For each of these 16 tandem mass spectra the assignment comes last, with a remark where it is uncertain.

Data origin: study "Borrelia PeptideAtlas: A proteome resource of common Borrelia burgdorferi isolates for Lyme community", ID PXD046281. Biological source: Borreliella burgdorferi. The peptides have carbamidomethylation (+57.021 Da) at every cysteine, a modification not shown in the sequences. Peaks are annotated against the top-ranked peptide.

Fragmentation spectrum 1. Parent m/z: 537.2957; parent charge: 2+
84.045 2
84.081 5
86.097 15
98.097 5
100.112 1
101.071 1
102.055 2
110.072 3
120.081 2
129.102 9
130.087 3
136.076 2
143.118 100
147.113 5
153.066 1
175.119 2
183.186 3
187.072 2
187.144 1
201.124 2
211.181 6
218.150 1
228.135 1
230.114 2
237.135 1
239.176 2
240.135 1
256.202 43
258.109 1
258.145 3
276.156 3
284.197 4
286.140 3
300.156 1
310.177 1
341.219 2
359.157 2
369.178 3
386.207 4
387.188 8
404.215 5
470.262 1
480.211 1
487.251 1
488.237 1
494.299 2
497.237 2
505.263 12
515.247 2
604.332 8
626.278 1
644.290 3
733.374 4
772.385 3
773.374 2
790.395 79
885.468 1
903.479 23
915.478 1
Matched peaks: 147.113 y1 +K; 276.156 y2 +E; 404.215 y3 +Q; 790.395 y6 +EKE; 903.479 y7 +L; 284.197 b2 +[+42.0106]-KL; 129.102 y1-H2O; 130.087 y1-NH3; 258.145 y2-H2O; 386.207 y3-H2O; 387.188 y3-NH3; 515.247 y4-H2O; 772.385 y6-H2O; 773.374 y6-NH3; 885.468 y7-H2O; 143.118 a1; 256.202 a2; 230.114 int(EQ-CO); 258.109 int(EQ); 84.045 immonium E-H2O; 84.081 immonium K-NH3; 86.097 immonium L/I; 101.071 immonium Q; 102.055 immonium E
Peptide: [+42.0106]-KLEKEQEK
Confidence: very strong
Other contenders: none close
Mass error: +0.4 ppm

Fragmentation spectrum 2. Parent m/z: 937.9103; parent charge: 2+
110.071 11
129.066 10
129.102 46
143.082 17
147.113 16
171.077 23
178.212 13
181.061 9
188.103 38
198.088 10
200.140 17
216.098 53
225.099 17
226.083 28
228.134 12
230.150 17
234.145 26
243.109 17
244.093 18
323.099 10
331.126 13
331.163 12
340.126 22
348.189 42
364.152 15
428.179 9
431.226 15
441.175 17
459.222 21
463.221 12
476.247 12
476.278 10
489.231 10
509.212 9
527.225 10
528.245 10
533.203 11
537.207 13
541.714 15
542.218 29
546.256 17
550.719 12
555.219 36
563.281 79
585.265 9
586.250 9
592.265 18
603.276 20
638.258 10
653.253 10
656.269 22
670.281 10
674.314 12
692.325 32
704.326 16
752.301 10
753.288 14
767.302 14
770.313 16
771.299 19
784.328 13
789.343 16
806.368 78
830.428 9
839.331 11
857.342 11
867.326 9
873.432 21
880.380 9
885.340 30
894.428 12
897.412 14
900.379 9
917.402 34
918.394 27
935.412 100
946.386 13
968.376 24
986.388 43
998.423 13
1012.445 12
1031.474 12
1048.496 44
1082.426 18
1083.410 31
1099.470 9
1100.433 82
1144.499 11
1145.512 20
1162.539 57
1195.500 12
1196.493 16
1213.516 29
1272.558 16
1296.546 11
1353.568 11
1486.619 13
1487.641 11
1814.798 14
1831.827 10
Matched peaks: 147.113 y1 +K; 234.145 y2 +S; 348.189 y3 +N; 476.247 y4 +Q; 563.281 y5 +S; 692.325 y6 +E; 806.368 y7 +N; 935.412 y8 +E; 1048.496 y9 +L; 1162.539 y10 +N; 129.102 y1-H2O; 331.163 y3-NH3; 459.222 y4-NH3; 546.256 y5-NH3; 674.314 y6-H2O; 789.343 y7-NH3; 917.402 y8-H2O; 1031.474 y9-NH3; 1145.512 y10-NH3; 331.126 int(SEN); 918.394 y8-H2O isotope
Peptide: [+42.0106]-PSENNQNLENESQNSK as its M+1 isotope
Confidence: moderate
Other contenders: [+42.0106]-PSEN[+0.9840]NQNLENESQNSK (very weak); [+42.0106]-PSENN[+0.9840]QNLENESQNSK (very weak)

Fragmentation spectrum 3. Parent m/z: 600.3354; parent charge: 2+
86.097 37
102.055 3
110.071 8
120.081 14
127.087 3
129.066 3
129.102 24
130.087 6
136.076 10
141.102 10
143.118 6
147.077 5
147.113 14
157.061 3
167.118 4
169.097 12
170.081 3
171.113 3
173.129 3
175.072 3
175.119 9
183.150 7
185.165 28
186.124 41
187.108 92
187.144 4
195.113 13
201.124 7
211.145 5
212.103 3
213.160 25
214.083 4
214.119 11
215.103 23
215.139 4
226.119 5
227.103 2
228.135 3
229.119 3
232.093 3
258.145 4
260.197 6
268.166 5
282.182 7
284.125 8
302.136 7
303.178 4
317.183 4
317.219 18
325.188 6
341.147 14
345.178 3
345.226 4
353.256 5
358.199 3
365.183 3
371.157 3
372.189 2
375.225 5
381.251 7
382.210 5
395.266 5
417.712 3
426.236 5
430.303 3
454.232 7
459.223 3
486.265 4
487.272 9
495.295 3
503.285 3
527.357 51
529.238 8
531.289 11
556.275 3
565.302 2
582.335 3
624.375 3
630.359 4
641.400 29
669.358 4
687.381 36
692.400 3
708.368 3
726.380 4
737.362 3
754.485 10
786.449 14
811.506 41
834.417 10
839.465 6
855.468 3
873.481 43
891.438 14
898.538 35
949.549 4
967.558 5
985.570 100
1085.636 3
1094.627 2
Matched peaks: 147.113 y1 +K; 260.197 y2 +I; 317.219 y3 +G; 430.303 y4 +I; 527.357 y5 +P; 641.400 y6 +N; 754.485 y7 +I; 811.506 y8 +G; 898.538 y9 +S; 985.570 y10 +S; 215.103 b2 +N[+0.9840]V; 302.136 b3 +S; 129.102 y1-H2O; 130.087 y1-NH3; 624.375 y6-NH3; 967.558 y10-H2O; 284.125 b3-H2O; 371.157 b4-H2O; 187.108 a2; 143.118 int(GI-CO); 147.077 int(SS-CO); 157.061 int(SS-H2O); 171.113 int(GI); 175.072 int(SS); 183.150 int(PI-CO); 211.145 int(PI); 212.103 int(NP); 214.083 int(SSG-H2O); 228.135 int(IN); 232.093 int(SSG); 258.145 int(SGI); 268.166 int(PIG); 325.188 int(INP); 345.178 int(SSGI); 372.189 int(SGIN); 381.251 int(PIGI); 382.210 int(GINP); 86.097 immonium L/I
Peptide: N[+0.9840]VSSGINPIGIK
Confidence: very strong
Other contenders: none close
Mass error: +0.4 ppm

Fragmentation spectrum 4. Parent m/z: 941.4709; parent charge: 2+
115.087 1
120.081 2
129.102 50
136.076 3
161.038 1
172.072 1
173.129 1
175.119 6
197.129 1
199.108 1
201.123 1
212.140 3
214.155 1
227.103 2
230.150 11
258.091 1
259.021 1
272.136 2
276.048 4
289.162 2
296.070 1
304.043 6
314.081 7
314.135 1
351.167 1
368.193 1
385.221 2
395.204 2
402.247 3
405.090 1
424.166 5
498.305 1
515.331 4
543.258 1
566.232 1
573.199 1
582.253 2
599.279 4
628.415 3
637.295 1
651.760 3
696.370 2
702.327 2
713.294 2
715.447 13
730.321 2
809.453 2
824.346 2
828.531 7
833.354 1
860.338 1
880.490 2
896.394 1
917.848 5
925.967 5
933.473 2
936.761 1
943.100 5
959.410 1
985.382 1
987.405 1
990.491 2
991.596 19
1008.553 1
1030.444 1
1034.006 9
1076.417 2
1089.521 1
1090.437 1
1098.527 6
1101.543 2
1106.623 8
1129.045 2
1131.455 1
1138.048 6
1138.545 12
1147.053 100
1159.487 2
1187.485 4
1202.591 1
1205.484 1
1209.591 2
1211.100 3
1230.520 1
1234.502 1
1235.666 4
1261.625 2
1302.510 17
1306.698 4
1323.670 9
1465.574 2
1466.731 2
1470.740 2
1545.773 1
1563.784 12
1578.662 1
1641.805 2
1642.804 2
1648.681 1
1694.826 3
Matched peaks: 175.119 y1 +R; 289.162 y2 +N; 402.247 y3 +L; 515.331 y4 +I; 628.415 y5 +L; 715.447 y6 +S; 828.531 y7 +L; 991.596 y8 +Y; 1106.623 y9 +D; 1235.666 y10 +E; 272.136 y2-NH3; 385.221 y3-NH3; 498.305 y4-NH3; 136.076 immonium Y
Peptide: RMPCTEDYLSLILNR as its M+1 isotope
Confidence: very strong
Other contenders: none close

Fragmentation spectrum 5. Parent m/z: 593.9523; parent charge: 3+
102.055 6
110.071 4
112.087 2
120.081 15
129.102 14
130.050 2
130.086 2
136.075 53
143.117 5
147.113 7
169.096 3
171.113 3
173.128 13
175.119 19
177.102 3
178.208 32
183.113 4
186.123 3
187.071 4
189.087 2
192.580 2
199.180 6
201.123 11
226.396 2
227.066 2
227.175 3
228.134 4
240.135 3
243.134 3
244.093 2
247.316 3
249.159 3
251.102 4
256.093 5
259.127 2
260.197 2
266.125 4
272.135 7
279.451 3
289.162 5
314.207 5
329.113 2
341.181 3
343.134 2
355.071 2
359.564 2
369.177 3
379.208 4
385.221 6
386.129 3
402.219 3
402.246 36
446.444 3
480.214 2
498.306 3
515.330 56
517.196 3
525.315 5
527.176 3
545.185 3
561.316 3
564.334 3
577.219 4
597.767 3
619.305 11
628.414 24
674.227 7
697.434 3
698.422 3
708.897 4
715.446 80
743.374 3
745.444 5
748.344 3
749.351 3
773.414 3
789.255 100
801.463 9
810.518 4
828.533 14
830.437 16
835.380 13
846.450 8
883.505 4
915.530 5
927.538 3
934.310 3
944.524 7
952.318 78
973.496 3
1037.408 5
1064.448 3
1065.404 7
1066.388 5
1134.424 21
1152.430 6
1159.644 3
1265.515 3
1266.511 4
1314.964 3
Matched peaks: -
Peptide: unassigned

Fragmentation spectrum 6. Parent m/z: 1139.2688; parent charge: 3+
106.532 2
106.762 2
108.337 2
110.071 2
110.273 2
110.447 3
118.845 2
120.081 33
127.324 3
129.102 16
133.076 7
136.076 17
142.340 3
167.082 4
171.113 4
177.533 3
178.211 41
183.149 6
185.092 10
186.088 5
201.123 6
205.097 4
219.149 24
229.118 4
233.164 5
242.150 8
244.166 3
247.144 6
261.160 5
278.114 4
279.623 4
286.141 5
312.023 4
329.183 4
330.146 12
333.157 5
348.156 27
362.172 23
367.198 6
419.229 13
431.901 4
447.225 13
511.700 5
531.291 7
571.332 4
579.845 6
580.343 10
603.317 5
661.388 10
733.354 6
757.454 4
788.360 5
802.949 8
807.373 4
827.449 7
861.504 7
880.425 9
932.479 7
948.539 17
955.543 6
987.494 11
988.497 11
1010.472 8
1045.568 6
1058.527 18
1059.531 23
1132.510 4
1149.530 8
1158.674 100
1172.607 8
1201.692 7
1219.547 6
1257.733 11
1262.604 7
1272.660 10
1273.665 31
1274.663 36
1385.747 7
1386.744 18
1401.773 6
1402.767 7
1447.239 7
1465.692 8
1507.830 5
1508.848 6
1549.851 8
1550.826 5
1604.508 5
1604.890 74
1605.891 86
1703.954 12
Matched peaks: -
Peptide: not identified

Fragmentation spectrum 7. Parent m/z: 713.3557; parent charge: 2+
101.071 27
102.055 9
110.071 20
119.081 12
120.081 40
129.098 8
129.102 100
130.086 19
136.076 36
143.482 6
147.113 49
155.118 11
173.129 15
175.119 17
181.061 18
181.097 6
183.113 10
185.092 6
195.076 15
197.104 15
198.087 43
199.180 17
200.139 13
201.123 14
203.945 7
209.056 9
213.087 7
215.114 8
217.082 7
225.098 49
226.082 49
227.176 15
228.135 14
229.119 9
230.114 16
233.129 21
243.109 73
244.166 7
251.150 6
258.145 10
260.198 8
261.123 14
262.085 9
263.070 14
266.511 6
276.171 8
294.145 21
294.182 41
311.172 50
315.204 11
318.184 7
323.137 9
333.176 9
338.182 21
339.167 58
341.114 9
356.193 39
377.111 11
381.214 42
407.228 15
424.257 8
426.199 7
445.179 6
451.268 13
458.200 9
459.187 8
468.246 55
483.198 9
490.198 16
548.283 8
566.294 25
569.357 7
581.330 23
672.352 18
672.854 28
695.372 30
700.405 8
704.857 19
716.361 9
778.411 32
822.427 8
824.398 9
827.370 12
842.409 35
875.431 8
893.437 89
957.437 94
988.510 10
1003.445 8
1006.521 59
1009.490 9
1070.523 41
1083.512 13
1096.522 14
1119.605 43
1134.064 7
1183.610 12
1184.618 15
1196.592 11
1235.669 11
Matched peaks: 147.113 y1 +K; 294.182 y2 +F; 381.214 y3 +S; 468.246 y4 +S; 581.330 y5 +L; 695.372 y6 +N; 842.409 y7 +M[+15.9949]; 957.437 y8 +D; 1070.523 y9 +L; 1183.610 y10 +L; 243.109 b2 +QN; 356.193 b3 +L; 129.102 y1-H2O; 130.086 y1-NH3; 276.171 y2-H2O; 778.411 y7-CH4SO; 824.398 y7-H2O; 893.437 y8-CH4SO; 1006.521 y9-CH4SO; 1119.605 y10-CH4SO; 225.098 b2-H2O; 226.082 b2-NH3; 338.182 b3-H2O; 339.167 b3-NH3; 451.268 b4-H2O; 566.294 b5-H2O; 827.370 b7-H2O; 101.071 a1; 215.114 a2; 173.129 int(LS-CO); 183.113 int(LS-H2O); 199.180 int(LL-CO); 200.139 int(NL-CO); 201.123 int(LS); 227.176 int(LL); 228.135 int(NL); 229.119 int(LD); 262.085 int(M[+15.9949]N); 263.070 int(DM[+15.9949]); 377.111 int(DM[+15.9949]N); 490.198 int(LDM[+15.9949]N); 120.081 immonium F; 1184.618 y10 isotope
Peptide: QNLLDM[+15.9949]NLSSFK
Confidence: very strong
Other contenders: none close
Mass error: -0.1 ppm

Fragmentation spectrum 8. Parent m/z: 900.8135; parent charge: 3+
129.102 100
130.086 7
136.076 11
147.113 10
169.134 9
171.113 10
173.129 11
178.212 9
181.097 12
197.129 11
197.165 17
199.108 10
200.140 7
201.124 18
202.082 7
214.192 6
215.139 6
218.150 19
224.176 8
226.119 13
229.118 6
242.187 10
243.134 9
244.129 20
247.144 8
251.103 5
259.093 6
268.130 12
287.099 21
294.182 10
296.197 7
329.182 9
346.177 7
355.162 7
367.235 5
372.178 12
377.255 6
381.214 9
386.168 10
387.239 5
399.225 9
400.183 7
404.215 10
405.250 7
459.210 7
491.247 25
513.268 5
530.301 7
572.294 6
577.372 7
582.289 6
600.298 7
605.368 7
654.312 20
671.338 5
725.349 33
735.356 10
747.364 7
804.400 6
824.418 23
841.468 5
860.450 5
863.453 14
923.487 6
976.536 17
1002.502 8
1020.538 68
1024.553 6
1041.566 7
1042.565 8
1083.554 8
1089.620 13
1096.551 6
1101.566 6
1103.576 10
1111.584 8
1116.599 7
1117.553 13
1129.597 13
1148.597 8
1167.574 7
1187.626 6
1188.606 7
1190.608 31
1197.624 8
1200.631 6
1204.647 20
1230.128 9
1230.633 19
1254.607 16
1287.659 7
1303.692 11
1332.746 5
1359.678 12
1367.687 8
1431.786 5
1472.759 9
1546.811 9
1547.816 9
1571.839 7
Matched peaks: 147.113 y1 +K; 218.150 y2 +A; 404.215 y4 +GE; 491.247 y5 +S; 654.312 y6 +Y; 725.349 y7 +A; 824.418 y8 +V; 923.487 y9 +V; 1020.538 y10 +P; 1167.574 y11 +M[+15.9949]; 1254.607 y12 +S; 1367.687 y13 +I; 242.187 b2 +KI; 405.250 b3 +Y; 605.368 b5 +SI; 863.453 b7 +EE; 976.536 b8 +L; 1089.620 b9 +I; 1204.647 b10 +D; 1332.746 b11 +K; 129.102 y1-H2O; 130.086 y1-NH3; 200.140 y2-H2O; 201.124 y2-NH3; 329.182 y3-H2O; 1103.576 y11-CH4SO; 1190.608 y12-CH4SO; 1303.692 y13-CH4SO; 1431.786 y14-CH4SO; 1546.811 y15-CH4SO; 224.176 b2-H2O; 387.239 b3-H2O; 294.182 b5-H2O++; 1187.626 b10-NH3; 214.192 a2; 377.255 a3; 577.372 a5; 296.197 int(PVV); 367.235 int(PVVA); 372.178 int(IEE); 459.210 int(SIEE); 530.301 int(PVVAY); 136.076 immonium Y; 1547.816 y15-CH4SO isotope
Peptide: KIYSIEELIDKISM[+15.9949]PVVAYSGEAK as its M+1 isotope
Confidence: very strong
Other contenders: none close

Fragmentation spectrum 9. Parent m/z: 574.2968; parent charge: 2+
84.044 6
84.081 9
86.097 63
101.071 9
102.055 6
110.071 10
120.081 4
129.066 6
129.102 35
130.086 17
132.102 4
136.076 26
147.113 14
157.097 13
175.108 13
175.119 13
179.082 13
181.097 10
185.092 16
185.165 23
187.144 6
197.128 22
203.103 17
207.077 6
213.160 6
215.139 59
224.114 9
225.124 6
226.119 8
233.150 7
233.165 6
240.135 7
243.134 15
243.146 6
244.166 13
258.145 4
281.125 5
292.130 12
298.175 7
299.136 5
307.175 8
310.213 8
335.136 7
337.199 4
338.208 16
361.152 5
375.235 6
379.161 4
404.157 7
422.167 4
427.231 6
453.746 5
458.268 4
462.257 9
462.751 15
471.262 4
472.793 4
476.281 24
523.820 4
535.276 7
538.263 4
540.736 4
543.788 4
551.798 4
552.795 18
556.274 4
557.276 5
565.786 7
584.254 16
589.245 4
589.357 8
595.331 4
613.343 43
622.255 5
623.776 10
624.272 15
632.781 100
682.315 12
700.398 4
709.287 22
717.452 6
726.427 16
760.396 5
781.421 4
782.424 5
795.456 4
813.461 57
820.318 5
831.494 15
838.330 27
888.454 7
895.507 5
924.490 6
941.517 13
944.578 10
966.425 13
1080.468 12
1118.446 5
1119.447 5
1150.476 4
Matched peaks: 175.119 y1 +R; 375.235 y3 +TV; 476.281 y4 +T; 613.343 y5 +H; 307.175 y5++; 726.427 y6 +L; 813.461 y7 +S; 941.517 y8 +Q; 471.262 y8++; 458.268 y4-H2O; 595.331 y5-H2O; 924.490 y8-NH3; 462.257 y8-H2O++; 462.751 y8-NH3++; 84.044 immonium Q-NH3; 86.097 immonium L/I; 101.071 immonium Q; 110.071 immonium H; 136.076 immonium Y
Peptide: [+42.0106]-YQSLHTTVR as its M+1 isotope
Confidence: strong
Other contenders: none close

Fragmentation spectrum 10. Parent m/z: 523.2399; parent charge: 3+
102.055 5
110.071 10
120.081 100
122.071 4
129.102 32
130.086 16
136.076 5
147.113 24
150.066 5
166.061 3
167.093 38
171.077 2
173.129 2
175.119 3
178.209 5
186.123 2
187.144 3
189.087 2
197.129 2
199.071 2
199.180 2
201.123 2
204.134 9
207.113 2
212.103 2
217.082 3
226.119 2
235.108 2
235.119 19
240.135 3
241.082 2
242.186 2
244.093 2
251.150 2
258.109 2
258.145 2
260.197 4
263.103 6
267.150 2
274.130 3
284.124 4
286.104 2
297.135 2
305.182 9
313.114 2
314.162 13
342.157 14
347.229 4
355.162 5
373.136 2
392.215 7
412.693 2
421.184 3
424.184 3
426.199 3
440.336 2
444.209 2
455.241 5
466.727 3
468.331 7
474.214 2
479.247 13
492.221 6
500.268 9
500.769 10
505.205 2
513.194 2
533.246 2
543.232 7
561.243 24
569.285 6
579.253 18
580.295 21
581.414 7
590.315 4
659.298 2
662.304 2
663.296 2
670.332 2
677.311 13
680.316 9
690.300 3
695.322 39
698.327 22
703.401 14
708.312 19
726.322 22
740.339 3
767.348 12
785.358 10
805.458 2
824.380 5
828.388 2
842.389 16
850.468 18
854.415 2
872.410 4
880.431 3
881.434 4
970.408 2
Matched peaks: -
Peptide: no peptide assigned

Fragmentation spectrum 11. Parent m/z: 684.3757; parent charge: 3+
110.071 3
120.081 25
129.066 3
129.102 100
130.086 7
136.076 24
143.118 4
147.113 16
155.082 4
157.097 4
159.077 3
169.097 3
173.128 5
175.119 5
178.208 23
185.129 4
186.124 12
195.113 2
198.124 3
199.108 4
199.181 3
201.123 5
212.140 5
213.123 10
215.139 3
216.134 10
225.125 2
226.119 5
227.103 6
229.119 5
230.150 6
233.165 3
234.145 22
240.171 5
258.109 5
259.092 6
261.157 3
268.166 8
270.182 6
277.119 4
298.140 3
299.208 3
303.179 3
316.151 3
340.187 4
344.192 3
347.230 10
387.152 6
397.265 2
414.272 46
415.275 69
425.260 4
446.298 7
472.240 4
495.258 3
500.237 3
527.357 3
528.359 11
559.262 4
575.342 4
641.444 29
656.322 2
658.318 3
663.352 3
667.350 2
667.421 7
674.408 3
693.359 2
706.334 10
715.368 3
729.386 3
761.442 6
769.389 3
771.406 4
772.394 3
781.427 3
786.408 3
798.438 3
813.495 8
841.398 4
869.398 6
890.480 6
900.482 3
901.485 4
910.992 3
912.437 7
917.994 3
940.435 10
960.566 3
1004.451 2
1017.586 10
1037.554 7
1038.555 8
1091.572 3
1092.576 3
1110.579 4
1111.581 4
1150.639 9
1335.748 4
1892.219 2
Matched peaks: -
Peptide: no reliable match

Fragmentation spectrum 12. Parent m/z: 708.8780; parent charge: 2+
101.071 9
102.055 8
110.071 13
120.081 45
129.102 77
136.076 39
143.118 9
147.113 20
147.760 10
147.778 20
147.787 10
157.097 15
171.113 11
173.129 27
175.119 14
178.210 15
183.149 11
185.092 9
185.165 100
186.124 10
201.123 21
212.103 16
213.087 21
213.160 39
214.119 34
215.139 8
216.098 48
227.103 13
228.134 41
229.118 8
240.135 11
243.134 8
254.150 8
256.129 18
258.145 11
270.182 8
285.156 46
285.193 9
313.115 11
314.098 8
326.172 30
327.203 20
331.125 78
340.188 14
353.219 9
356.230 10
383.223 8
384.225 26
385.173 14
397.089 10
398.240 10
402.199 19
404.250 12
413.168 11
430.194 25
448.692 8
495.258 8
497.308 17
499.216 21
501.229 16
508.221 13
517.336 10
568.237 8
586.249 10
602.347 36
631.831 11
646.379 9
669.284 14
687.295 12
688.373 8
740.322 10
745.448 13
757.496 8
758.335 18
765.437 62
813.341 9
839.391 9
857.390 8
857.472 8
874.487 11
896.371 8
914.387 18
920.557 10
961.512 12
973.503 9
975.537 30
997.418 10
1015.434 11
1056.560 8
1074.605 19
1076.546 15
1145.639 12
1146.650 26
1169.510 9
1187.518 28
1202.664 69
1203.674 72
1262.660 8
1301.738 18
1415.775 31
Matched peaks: -
Peptide: unknown

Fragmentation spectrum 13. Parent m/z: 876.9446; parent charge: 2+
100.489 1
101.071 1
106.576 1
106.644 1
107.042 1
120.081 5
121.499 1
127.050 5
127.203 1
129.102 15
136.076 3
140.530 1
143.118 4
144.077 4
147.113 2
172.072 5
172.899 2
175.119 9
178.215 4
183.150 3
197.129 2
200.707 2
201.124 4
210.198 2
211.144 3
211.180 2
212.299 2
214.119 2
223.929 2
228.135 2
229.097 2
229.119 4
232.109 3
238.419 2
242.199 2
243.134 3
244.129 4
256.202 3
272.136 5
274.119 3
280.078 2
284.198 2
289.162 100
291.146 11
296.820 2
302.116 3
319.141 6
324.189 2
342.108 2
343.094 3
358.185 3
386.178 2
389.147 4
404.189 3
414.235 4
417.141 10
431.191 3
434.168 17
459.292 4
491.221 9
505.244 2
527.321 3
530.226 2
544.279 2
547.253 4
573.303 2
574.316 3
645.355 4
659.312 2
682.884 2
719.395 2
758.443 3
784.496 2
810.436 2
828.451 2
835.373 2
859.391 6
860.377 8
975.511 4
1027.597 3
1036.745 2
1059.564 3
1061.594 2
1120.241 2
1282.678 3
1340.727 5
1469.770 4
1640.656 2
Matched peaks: -
Peptide: no peptide assigned

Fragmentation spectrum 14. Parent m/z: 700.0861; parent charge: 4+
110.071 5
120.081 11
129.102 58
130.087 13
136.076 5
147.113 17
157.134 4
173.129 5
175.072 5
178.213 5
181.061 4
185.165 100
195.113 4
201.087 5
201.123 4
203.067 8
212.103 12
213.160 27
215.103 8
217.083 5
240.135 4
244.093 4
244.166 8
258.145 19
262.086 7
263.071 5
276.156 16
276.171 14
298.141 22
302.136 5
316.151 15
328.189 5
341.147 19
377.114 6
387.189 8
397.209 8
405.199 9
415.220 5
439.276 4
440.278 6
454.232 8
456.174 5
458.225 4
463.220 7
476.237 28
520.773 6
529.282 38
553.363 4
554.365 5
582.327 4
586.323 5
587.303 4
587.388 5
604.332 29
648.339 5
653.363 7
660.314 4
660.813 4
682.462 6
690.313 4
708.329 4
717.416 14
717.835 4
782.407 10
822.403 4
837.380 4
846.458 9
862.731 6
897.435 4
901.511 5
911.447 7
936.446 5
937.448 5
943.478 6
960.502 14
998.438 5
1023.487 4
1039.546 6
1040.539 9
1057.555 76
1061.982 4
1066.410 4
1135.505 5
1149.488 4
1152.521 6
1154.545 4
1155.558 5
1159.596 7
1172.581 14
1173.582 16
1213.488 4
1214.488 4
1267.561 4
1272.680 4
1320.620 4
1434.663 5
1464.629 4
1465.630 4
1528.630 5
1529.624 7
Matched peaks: 147.113 y1 +K; 276.156 y2 +E; 405.199 y3 +E; 476.237 y4 +A; 604.332 y5 +K; 717.416 y6 +I; 846.458 y7 +E; 960.502 y8 +N; 1057.555 y9 +P; 529.282 y9++; 1172.581 y10 +D; 660.314 y11++ +M[+15.9949]; 1061.982 y19++; 708.329 y19+++; 213.160 b2 +IV; 328.189 b3 +D; 415.220 b4 +S; 129.102 y1-H2O; 130.087 y1-NH3; 258.145 y2-H2O; 387.189 y3-H2O; 458.225 y4-H2O; 586.323 y5-H2O; 587.303 y5-NH3; 943.478 y8-NH3; 1039.546 y9-H2O; 520.773 y9-NH3++; 1155.558 y10-NH3; 397.209 b4-H2O; 185.165 a2; 173.129 int(SL-CO); 175.072 int(SS); 201.087 int(AE); 201.123 int(SL); 203.067 int(DS); 212.103 int(PN); 215.103 int(VD); 217.083 int(SE); 244.093 int(EN); 262.086 int(NM[+15.9949]); 263.071 int(M[+15.9949]D); 276.171 int(FK); 298.141 int(DSL-H2O); 302.136 int(VDS); 316.151 int(DSL); 341.147 int(PNE); 377.114 int(NM[+15.9949]D); 454.232 int(PNEI); 456.174 int(DPNE); 463.220 int(DSLF); 582.327 int(PNEIK); 653.363 int(PNEIKA); 120.081 immonium F; 660.813 y11++ isotope; 1173.582 y10 isotope
Peptide: IVDSLFKGSSNSENM[+15.9949]DPNEIKAEEK
Confidence: very strong
Other contenders: none close
Mass error: +1.0 ppm

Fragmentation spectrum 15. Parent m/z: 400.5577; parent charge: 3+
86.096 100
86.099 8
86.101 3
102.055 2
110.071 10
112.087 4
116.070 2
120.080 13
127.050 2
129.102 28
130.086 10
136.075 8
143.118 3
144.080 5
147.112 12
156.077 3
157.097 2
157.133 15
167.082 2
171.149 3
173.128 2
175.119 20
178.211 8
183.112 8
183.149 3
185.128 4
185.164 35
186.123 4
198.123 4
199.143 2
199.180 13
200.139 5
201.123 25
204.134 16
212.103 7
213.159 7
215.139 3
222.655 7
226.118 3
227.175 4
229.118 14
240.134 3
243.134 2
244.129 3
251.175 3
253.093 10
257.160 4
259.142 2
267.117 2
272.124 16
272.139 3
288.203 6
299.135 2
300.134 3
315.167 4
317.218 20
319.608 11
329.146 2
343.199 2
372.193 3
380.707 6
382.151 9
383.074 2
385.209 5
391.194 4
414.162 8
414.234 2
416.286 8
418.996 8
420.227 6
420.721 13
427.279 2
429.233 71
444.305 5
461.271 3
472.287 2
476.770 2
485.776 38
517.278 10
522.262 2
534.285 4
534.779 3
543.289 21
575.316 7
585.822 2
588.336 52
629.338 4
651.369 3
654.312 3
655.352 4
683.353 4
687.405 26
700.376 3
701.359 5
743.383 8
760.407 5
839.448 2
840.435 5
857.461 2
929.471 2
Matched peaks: -
Peptide: no peptide assigned

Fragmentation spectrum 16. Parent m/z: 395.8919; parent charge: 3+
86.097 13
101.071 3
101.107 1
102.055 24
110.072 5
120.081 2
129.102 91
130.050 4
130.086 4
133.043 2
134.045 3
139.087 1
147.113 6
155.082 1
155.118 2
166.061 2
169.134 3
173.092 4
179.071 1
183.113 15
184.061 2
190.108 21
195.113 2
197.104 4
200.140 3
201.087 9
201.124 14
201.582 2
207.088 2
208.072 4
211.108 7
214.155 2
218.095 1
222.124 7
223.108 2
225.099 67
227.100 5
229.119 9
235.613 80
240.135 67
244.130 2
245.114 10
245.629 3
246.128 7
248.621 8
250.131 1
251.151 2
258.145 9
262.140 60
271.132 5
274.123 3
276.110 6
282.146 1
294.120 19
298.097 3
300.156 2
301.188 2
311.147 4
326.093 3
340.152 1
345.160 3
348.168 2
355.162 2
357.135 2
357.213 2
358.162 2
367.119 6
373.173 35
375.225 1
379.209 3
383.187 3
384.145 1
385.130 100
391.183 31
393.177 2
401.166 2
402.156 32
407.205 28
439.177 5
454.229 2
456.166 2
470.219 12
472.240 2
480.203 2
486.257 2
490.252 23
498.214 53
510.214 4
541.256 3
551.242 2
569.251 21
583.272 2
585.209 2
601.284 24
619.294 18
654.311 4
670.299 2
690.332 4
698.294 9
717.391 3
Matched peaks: -
Peptide: no reliable match